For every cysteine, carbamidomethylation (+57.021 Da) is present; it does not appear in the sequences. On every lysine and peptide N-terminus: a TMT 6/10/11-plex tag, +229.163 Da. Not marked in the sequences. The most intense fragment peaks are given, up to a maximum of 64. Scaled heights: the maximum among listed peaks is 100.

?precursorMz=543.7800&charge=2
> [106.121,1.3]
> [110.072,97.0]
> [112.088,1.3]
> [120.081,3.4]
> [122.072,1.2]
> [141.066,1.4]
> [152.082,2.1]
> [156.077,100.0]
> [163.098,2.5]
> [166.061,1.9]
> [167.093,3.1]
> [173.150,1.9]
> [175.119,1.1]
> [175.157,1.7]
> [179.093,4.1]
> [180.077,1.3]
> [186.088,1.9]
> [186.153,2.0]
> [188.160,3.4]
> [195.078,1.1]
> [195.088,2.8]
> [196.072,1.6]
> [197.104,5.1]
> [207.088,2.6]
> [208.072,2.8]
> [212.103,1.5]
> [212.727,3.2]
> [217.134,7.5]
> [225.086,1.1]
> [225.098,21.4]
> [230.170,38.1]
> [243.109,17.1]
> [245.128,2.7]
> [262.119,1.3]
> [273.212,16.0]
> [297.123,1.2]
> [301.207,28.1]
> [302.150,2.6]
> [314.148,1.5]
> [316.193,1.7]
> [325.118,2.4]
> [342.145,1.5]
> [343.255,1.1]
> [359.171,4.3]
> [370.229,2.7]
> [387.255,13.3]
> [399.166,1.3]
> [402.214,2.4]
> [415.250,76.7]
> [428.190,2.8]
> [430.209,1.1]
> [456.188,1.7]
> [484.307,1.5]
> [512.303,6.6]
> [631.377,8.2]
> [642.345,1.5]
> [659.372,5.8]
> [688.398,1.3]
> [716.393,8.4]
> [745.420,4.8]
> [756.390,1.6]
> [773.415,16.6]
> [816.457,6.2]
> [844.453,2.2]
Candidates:
  ANPFGGASH, 0.99
Error: -0.2 ppm
Explained intensity: 88%
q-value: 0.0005
Organism: Homo sapiens
Residues the ladder does not order: none
Fragment assignments: 110.072 [imm(H)], 120.081 [imm(F)], 156.077 [y(1)], 186.088 [y(4)²⁺], 212.103 [int(NP)], 217.134 [int(PF-CO)], 225.098 [y(2)-H2O], 230.170 [whole tag], 243.109 [y(2)], 245.128 [int(PF)], 262.119 [int(FGG)], 273.212 [a(1)], 301.207 [b(1)], 302.150 [int(PFG)], 314.148 [y(3)], 359.171 [int(NPF)], 387.255 [a(2)], 415.250 [b(2)], 428.190 [y(5)], 430.209 [int(PFGGA)], 484.307 [a(3)], 512.303 [b(3)], 631.377 [a(4)], 642.345 [b(4)-NH3], 659.372 [b(4)], 688.398 [a(5)], 716.393 [b(5)], 745.420 [a(6)], 756.390 [b(6)-NH3], 773.415 [b(6)], 816.457 [a(7)], 844.453 [b(7)]

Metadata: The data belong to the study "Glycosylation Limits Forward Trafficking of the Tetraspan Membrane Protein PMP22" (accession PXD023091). Source organism: Homo sapiens. Experimental condition: strain: HEK293; material: cell lysate; treatment: anti-myc co-immunoprecipitation (PMP22 bait); extract: anti-myc immunoprecipitate; method: TMT 6-plex, MudPIT LC-MS/MS. Enzyme: trypsin. The peptide ions were fragmented by HCD.